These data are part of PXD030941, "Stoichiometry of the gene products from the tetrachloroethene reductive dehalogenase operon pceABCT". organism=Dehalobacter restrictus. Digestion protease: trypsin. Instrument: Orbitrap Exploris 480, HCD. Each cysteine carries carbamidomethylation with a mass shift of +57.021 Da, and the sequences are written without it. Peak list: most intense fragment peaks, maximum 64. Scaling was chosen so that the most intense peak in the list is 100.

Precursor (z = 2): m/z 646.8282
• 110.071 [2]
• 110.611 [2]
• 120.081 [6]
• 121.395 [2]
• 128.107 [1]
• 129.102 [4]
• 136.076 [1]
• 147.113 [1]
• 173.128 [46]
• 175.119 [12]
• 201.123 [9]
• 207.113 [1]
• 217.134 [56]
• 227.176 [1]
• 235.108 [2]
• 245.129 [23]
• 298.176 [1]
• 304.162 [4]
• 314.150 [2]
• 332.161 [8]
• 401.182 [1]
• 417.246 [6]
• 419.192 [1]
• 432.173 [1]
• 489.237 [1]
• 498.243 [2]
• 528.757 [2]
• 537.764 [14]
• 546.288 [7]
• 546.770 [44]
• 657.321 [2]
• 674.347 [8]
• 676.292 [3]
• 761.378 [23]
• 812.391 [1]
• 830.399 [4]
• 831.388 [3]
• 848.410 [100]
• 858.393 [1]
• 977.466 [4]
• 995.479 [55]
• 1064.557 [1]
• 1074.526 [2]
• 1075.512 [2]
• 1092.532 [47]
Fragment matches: 175.119 -> y(1), 304.162 -> y(2), 417.246 -> y(3), 546.288 -> y(4), 674.347 -> y(5), 761.378 -> y(6), 848.410 -> y(7), 995.479 -> y(8), 498.243 -> y(8) 2+, 1092.532 -> y(9), 546.770 -> y(9) 2+, 201.123 -> b(2), 298.176 -> b(3), 657.321 -> y(5)-NH3, 830.399 -> y(7)-H2O, 831.388 -> y(7)-NH3, 977.466 -> y(8)-H2O, 489.237 -> y(8)-H2O 2+, 1074.526 -> y(9)-H2O, 1075.512 -> y(9)-NH3, 537.764 -> y(9)-H2O 2+, 858.393 -> b(8)-H2O, 173.128 -> a(2), 207.113 -> int FS-CO, 217.134 -> int PF-CO, 235.108 -> int FS, 245.129 -> int PF, 314.150 -> int PFS-H2O, 332.161 -> int PFS, 419.192 -> int PFSS, 432.173 -> int SSQE, 676.292 -> int PFSSQE, 120.081 -> F immonium
Hits: {"SLPFSSQEIER": "almost certain"}
Mods: none; Monoisotopic mass: 1291.6408 Da; Protein match: Diaminopimelate decarboxylase (lysA, A0A857DGJ6); Protein positions: 5-15; Precursor neutral mass: 1291.642 Da